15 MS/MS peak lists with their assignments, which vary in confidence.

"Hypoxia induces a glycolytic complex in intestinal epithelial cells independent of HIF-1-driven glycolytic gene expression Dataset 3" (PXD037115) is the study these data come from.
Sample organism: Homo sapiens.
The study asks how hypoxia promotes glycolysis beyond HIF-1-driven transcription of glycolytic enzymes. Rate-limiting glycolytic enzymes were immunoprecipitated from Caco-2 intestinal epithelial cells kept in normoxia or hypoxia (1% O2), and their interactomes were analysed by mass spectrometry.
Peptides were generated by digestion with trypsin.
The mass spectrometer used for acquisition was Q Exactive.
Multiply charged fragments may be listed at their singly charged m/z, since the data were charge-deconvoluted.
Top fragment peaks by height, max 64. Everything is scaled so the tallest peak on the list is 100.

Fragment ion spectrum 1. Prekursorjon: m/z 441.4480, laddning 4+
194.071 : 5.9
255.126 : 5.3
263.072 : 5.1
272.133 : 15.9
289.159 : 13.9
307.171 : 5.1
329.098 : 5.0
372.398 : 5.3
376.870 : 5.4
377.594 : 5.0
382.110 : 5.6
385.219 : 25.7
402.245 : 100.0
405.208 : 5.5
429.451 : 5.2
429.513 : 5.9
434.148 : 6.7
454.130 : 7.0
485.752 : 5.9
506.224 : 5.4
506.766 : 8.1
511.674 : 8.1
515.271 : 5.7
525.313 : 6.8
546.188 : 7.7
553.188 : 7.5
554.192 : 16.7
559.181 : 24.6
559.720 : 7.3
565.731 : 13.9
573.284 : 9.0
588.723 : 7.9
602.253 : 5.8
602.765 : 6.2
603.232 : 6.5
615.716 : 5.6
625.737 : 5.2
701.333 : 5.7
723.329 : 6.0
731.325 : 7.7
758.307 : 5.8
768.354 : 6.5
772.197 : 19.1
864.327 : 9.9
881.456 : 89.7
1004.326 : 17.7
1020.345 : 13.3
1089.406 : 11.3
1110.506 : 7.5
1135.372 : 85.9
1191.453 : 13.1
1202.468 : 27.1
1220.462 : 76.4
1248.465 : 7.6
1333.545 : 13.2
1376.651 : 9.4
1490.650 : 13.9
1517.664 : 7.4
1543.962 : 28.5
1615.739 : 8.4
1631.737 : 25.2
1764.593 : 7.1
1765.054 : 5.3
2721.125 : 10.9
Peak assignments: {"y2-NH3": 272.133, "y2": 289.159, "y3-NH3": 385.219, "y3": 402.245, "b6": 772.197, "b9": 1135.372, "a10": 1220.462, "b10": 1248.465, "y12-NH3": 1517.664, "y13": 1631.737}
Potential peptides:
1) MPC[+57.0215]TEDYLSLILNR + a calcium ion in place of two protons (+37.947 Da) (site open), 40%

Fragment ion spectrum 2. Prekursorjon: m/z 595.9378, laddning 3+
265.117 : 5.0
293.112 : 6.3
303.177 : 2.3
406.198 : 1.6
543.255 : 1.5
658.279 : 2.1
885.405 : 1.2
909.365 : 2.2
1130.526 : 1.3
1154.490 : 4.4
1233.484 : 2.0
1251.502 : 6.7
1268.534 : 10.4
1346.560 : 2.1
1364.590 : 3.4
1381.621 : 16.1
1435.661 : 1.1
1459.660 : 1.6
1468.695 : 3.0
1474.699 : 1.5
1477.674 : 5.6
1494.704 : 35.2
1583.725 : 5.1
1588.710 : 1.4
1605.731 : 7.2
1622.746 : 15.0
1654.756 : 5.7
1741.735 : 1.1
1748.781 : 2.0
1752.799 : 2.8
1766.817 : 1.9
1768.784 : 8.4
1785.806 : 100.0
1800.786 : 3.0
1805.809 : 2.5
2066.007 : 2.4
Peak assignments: {"y13": 1468.695, "y14": 1583.725, "y15": 1654.756, "p": 1785.806}
Potential peptides:
1) MADSAASLEQQLEQVK plus a calcium ion in place of two protons (+37.947 Da), site not determined, 40%

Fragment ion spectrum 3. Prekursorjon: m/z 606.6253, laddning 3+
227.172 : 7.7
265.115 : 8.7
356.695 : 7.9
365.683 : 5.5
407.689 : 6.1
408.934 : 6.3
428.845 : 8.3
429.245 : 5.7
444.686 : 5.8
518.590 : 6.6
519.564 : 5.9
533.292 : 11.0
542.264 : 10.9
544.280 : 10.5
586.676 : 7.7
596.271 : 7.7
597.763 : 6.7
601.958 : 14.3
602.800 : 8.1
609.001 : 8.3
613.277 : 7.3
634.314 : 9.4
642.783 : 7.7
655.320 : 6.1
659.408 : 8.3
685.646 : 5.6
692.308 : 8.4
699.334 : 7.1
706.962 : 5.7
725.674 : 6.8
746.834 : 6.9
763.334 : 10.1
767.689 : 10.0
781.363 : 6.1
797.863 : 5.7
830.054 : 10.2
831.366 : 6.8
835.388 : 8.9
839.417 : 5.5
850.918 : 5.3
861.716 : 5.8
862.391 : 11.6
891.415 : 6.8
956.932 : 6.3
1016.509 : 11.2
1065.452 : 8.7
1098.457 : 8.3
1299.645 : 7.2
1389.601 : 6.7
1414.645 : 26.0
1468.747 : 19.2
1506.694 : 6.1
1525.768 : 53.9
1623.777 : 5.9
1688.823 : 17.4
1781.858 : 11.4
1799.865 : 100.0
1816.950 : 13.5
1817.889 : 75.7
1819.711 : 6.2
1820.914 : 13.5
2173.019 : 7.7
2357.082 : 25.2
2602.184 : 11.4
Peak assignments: {"b10++": 642.783, "y11": 1506.694}
Potential peptides:
1) VPDNC[+57.0215]C[+57.0215]RREPM[+15.9949]LVR, 20%
2) EYGGLDVLVNNAGIAFK, carrying a calcium ion in place of two protons (+37.947 Da) at an undetermined site, 15%
Different peptides fit this precursor.

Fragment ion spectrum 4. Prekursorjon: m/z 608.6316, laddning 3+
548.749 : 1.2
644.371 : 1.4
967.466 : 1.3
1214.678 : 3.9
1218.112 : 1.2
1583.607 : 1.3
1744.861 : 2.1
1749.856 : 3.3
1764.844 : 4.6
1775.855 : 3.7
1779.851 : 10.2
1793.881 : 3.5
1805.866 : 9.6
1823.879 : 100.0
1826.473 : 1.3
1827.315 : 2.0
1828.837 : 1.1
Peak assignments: {"y10++": 548.749, "y6": 644.371, "y9": 967.466, "p": 1823.879}
Potential peptides:
1) IRLESEEEGVPSTAIR and a calcium ion in place of two protons (+37.947 Da), position not fixed by the fragments, 40%

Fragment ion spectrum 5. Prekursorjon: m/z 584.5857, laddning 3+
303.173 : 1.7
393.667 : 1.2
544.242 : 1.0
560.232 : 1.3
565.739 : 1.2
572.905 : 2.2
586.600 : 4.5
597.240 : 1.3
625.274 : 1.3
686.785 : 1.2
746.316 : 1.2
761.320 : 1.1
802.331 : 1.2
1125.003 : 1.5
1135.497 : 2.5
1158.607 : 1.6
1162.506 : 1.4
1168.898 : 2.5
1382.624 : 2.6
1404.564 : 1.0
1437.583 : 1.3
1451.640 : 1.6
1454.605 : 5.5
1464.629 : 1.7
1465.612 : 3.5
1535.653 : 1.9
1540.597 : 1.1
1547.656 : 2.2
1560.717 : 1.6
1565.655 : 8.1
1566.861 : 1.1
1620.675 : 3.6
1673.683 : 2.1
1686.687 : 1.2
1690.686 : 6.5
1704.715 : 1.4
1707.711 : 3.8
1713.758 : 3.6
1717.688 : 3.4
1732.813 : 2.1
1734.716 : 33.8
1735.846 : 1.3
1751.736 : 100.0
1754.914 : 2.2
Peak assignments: {"y11++": 625.274, "y13": 1464.629, "y14-H2O": 1547.656, "y14": 1565.655, "p": 1751.736}
Potential peptides:
1) WTSQDSLLGMEFSGR plus a calcium ion in place of two protons (+37.947 Da), site not determined, 30%

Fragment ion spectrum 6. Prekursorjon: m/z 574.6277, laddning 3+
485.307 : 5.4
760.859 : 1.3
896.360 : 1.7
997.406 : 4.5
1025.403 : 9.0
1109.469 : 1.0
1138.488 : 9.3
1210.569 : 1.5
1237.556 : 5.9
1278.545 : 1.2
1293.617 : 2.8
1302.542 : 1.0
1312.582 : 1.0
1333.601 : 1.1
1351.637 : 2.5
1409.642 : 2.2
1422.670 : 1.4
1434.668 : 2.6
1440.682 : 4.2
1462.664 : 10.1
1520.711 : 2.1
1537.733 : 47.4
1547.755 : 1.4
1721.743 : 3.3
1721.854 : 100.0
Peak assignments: {"y4": 485.307, "y12-NH3++": 760.859, "b7": 896.360, "a8": 997.406, "b8": 1025.403, "b9": 1138.488, "b10": 1237.556, "y10": 1293.617, "y11-H2O": 1422.670, "a12": 1434.668, "y11": 1440.682, "b12": 1462.664, "y12-NH3": 1520.711, "y12": 1537.733, "p": 1721.854}
Potential peptides:
1) ALPFWNEEIVPQIK with a potassium ion in place of a proton (+37.956 Da) (unlocalised), 90%

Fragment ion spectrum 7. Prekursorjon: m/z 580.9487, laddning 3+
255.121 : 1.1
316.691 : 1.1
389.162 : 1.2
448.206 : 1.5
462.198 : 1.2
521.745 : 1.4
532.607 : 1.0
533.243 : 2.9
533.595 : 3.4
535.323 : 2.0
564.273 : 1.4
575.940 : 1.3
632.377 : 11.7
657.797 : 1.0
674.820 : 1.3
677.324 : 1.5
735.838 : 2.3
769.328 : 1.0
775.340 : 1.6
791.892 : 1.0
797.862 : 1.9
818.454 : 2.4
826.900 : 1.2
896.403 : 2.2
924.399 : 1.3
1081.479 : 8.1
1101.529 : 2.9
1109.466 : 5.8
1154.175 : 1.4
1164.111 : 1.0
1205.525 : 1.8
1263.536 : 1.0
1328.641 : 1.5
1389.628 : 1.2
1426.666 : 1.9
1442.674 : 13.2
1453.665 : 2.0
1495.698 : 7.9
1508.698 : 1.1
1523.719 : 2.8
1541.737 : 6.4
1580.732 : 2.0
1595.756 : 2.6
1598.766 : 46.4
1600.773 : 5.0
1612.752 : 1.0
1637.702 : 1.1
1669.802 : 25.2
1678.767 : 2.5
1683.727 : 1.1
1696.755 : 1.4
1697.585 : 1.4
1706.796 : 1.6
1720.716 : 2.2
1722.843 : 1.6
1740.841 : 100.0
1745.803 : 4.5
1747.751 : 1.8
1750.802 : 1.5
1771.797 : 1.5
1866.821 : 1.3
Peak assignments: {"y6++": 316.691, "y14+++": 533.595, "y5": 535.323, "y6": 632.377, "y7": 818.454, "a10": 1081.479, "b10": 1109.466, "b12": 1263.536, "y11": 1328.641, "y12": 1442.674, "y13": 1541.737, "y14": 1598.766, "y15": 1669.802, "p": 1740.841}
Potential peptides:
1) AAGVNVEPFWPGLFAK and a calcium ion in place of two protons (+37.947 Da), position not fixed by the fragments, 90%

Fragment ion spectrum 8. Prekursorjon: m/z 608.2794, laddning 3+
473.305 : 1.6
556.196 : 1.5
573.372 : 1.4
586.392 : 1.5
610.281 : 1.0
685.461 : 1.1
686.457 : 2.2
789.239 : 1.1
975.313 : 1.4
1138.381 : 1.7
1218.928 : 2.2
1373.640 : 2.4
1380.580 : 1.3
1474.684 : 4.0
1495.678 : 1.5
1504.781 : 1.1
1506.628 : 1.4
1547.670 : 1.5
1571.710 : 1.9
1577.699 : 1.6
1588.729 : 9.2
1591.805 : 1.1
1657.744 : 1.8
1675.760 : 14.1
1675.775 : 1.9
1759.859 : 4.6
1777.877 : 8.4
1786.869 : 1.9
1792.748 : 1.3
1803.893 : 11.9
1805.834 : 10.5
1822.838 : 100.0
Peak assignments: {"y5": 473.305, "y6": 586.392, "y7": 685.461, "b7": 789.239, "b8": 975.313, "b9": 1138.381, "y12": 1373.640, "y13": 1474.684, "b13": 1506.628, "y14-NH3": 1571.710, "y14": 1588.729, "y15-H2O": 1657.744, "y15": 1675.760, "p": 1822.838}
Potential peptides:
1) FSNTGEDWYVLVGVAK with a calcium ion in place of two protons (+37.947 Da); the site is not settled, 90%

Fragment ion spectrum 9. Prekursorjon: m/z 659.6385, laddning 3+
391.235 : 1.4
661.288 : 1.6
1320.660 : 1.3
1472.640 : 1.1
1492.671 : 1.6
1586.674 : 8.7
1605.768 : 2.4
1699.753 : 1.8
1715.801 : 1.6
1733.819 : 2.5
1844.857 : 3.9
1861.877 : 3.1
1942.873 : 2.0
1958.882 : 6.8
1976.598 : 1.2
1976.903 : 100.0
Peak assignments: {"y3": 391.235, "y12": 1492.671, "b13": 1586.674, "y13": 1605.768, "b14": 1699.753, "y14-H2O": 1715.801, "y14": 1733.819, "y15-NH3": 1844.857, "y15": 1861.877, "p": 1976.903}
Potential peptides:
1) DQQLEALQQEHLDLMK + a calcium ion in place of two protons (+37.947 Da) (site open), 40%

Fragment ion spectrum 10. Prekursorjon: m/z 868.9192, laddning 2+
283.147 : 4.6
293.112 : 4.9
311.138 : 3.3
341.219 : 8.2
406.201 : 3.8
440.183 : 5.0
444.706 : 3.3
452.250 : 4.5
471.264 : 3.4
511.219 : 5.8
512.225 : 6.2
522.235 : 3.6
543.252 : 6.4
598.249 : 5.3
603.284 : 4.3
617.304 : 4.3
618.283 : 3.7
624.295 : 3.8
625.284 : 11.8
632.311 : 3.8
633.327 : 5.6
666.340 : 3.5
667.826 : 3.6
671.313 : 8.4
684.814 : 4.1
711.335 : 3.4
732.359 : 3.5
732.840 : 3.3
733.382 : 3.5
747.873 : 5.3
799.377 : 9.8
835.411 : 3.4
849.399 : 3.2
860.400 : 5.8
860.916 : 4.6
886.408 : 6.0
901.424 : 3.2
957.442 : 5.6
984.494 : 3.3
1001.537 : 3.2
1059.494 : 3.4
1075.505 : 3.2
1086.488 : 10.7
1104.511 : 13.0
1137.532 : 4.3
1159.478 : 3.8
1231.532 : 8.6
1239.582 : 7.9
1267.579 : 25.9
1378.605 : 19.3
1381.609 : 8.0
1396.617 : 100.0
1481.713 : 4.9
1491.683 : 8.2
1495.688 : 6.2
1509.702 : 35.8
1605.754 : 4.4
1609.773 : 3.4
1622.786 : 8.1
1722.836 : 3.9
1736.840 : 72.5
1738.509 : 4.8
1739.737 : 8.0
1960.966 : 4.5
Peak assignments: {"b3": 341.219, "b4-H2O": 452.250, "b5": 617.304, "y10-H2O++": 625.284, "p-NH3++": 860.400, "y10": 1267.579, "y11-H2O": 1378.605, "y11": 1396.617, "b12": 1491.683, "y12": 1509.702, "y13-NH3": 1605.754, "y13": 1622.786, "p": 1736.840}
Potential peptides:
1) NLIEM[+15.9949]SELEIKHAR, carrying a calcium ion in place of two protons (+37.947 Da) at an undetermined site, 40%

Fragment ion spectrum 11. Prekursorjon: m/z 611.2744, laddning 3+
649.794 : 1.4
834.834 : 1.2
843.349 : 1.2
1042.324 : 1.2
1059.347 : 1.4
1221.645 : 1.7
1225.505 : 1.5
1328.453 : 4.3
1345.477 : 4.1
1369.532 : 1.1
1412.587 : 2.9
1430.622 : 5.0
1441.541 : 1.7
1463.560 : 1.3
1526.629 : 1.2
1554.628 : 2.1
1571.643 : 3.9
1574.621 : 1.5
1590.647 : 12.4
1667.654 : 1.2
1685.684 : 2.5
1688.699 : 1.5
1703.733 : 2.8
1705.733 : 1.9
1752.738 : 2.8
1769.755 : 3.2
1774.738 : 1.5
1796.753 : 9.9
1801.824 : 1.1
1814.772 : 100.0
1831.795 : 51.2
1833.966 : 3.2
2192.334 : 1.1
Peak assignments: {"b9-NH3": 1042.324, "b9": 1059.347, "b12-NH3": 1328.453, "b12": 1345.477, "y13": 1430.622, "b13-NH3": 1441.541, "b14-NH3": 1554.628, "b14": 1571.643, "y14": 1590.647, "b15": 1685.684, "y15": 1703.733, "p": 1831.795}
Potential peptides:
1) QLC[+57.0215]DNAGFDATNILNK with a potassium ion in place of a proton (+37.956 Da); the site is not settled, 40%

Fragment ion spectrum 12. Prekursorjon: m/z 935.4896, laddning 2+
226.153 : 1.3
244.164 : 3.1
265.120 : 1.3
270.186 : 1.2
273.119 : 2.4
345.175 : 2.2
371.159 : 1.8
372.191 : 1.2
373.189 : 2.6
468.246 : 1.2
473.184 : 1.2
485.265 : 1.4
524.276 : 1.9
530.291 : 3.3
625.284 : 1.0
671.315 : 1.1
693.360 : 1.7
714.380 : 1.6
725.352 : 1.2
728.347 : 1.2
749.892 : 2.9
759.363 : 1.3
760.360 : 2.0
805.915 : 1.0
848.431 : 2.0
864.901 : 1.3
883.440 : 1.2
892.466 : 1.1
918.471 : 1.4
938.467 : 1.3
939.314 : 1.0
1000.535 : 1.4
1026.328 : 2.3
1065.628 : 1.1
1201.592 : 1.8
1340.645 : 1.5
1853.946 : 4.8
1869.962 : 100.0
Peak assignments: {"y2-H2O": 226.153, "y2": 244.164, "b3": 273.119, "b4": 372.191, "b5-NH3": 468.246, "b5": 485.265, "b6-H2O": 524.276, "y5": 530.291, "y13++": 693.360, "b8-NH3": 725.352, "y14++": 749.892, "y7": 759.363, "y9": 1000.535, "p": 1869.962}
Potential peptides:
1) SANVLGEAQKLNDSQAPK, 90%

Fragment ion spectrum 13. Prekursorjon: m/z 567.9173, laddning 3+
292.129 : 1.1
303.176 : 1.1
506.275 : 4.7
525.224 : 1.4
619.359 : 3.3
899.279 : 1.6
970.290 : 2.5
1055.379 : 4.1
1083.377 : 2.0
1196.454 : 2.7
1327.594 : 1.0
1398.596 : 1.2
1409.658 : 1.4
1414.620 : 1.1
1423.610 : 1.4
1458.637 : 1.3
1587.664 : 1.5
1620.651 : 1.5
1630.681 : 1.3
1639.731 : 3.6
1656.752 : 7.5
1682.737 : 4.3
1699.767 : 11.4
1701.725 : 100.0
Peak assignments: {"y4": 506.275, "y13+++": 525.224, "y5": 619.359, "b9": 970.290, "a10": 1055.379, "b10": 1083.377, "b11": 1196.454, "y11": 1327.594, "y12": 1458.637, "y14": 1630.681, "p": 1701.725}
Potential peptides:
1) AGDMENAENILTVMR, carrying a potassium ion in place of a proton (+37.956 Da) at an undetermined site, 40%

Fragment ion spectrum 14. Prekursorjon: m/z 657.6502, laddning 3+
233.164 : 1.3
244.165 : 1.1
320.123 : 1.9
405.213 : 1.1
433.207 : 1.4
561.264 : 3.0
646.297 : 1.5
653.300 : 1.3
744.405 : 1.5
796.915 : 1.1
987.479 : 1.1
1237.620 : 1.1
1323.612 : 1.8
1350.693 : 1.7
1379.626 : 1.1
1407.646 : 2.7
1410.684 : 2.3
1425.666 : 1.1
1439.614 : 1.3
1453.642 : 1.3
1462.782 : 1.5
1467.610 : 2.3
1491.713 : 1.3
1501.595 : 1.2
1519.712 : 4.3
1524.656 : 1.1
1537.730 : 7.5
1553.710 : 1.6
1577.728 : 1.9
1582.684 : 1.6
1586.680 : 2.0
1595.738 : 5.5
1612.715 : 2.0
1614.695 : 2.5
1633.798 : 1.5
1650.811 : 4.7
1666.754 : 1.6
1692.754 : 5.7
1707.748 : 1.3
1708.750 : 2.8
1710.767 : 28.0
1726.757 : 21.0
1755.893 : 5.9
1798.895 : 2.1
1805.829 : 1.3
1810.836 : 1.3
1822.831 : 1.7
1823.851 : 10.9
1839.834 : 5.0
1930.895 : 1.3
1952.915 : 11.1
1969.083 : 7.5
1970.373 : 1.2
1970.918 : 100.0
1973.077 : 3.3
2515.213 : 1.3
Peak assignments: {"a2": 233.164, "y2": 244.165, "a4": 405.213, "b4": 433.207, "y6": 744.405, "y12-NH3": 1407.646, "b13": 1501.595, "y14-H2O": 1577.728, "y14": 1595.738, "y15-H2O": 1692.754, "y15": 1710.767, "y16-H2O": 1805.829, "y16": 1823.851, "p": 1970.918}
Potential peptides:
1) FLDGNELTLADC[+57.0215]NLLPK + a potassium ion in place of a proton (+37.956 Da) (site open), 90%

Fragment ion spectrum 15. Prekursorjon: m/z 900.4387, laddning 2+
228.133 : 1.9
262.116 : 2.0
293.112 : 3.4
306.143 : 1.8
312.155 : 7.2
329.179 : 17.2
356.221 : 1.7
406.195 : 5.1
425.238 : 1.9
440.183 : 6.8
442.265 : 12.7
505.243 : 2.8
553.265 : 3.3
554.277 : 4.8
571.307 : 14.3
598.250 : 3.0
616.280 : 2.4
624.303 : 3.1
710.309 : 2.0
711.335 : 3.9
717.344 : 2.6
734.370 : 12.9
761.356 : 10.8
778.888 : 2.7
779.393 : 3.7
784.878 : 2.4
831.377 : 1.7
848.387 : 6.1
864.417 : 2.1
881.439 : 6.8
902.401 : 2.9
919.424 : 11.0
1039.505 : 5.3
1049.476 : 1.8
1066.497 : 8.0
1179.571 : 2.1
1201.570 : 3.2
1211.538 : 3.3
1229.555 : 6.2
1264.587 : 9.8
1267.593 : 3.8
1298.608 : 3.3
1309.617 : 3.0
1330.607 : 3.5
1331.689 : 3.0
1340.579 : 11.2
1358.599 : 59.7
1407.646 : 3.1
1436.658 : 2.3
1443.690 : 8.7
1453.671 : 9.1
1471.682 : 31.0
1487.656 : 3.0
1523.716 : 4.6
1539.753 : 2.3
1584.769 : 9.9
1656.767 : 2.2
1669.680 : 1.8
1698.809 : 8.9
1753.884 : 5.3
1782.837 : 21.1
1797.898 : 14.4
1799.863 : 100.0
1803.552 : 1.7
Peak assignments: {"y10-NH3++": 554.277, "b9": 1039.505}
Potential peptides:
1) MMRGLSYSLTTSSTHK, 25%